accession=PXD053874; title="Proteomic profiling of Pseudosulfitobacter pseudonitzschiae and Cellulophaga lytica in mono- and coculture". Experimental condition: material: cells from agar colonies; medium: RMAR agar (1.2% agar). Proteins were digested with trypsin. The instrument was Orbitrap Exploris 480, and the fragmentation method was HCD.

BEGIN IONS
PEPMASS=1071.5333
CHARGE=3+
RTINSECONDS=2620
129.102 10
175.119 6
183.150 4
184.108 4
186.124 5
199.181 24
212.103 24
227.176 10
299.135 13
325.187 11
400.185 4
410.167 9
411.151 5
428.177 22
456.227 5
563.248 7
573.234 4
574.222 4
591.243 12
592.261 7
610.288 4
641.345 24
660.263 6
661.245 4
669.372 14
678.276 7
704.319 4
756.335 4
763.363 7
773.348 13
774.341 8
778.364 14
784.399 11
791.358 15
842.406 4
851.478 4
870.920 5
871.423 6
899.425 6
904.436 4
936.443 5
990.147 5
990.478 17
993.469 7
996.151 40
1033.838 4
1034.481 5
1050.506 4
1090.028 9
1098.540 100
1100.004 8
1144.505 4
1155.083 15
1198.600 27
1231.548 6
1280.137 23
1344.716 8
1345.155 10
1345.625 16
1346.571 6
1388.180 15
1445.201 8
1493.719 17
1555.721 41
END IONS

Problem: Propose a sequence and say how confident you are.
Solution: ILPNSEYSLPLNMGKPINSNMDDFSFIR
Probability correct: 99%

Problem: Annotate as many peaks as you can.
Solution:
  175.119 y1
  184.108 int PN-CO
  186.124 int GK
  199.181 a2
  212.103 int PN
  227.176 b2
  299.135 int PNS
  325.187 int LPN
  428.177 int PNSE
  456.227 int PLNM
  591.243 int PNSEY
  641.345 int PLNMGK
  669.372 y5
  678.276 int PNSEYS
  778.364 y13++
  784.399 y6
  842.406 y14++
  870.920 y15++
  871.423 y15++ M+1
  899.425 y7
  904.436 b8
  936.443 y16++
  993.469 y17++
  1033.838 y27+++
  1090.028 y19-NH3++
  1098.540 y19++
  1144.505 y9
  1155.083 y20++
  1198.600 y21++
  1231.548 y10
  1280.137 y22++
  1388.180 y24++
  1445.201 y25++
  1493.719 y26++
  1555.721 y13